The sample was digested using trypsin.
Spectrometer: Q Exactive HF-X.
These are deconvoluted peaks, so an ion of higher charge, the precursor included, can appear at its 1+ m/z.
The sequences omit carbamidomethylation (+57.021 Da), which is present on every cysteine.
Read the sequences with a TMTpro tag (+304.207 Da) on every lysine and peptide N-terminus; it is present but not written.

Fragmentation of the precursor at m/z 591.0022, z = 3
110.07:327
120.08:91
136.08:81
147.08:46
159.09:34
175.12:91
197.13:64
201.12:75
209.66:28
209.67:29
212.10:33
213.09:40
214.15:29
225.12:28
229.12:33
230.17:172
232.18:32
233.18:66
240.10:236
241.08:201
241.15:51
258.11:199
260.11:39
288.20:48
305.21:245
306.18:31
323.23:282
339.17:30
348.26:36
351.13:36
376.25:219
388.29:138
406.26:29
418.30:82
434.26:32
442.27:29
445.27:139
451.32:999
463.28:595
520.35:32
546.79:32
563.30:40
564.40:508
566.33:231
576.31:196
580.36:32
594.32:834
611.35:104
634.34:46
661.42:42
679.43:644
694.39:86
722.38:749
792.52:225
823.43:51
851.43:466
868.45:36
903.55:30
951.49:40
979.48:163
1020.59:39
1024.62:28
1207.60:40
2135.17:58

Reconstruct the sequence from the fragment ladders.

Taking the precursor at m/z 591.0022 with its charge of 3+, we get a neutral mass of 1769.985 Da.

y ladder (C-terminus first), start = water + proton (19.018):
y1 451.32: +432.30 = K(+304.21)
y2 564.40: +113.08 = L/I
y3 679.43: +115.03 = D
y4 792.52: +113.09 = L/I
Last y ion to whole peptide (MH+): 978.47 = a stretch that the mass alone does not identify

Start at 1.007 (a proton) and follow the b series from the N-terminus:
b1 376.25: +375.24 = A with the terminal +304.21
b2 463.28: +87.03 = S
b3 594.32: +131.04 = M
b4 722.38: +128.06 = Q
b5 851.43: +129.05 = E
b6 979.48: +128.05 = Q
b8 1207.60: +228.12 = a mass that would fit D + L/I, or E + V
Last b ion to MH+ minus water: 545.38 = a mass that would fit K(+304.21) + L/I

Result: ASMQEQLDLK, 1769.984 Da (calculated). Caveat: nothing in these steps tells L from I.

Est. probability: 99%
Identified fragments:
451.32 y1
594.32 b3
722.38 b4
679.43 y3
463.28 b2
564.40 y2
851.43 b5
305.21 cleaved tag
240.10 internal-QE-H2O
566.33 a3
792.52 y4
376.25 b1
258.11 internal-QE
576.31 b3-H2O
979.48 b6
445.27 b2-H2O
694.39 a4
201.12 internal-LD-CO
823.43 a5
661.42 y3-H2O
1207.60 b8
951.49 a6
260.11 internal-MQ
348.26 a1
229.12 internal-LD
903.55 y5-NH3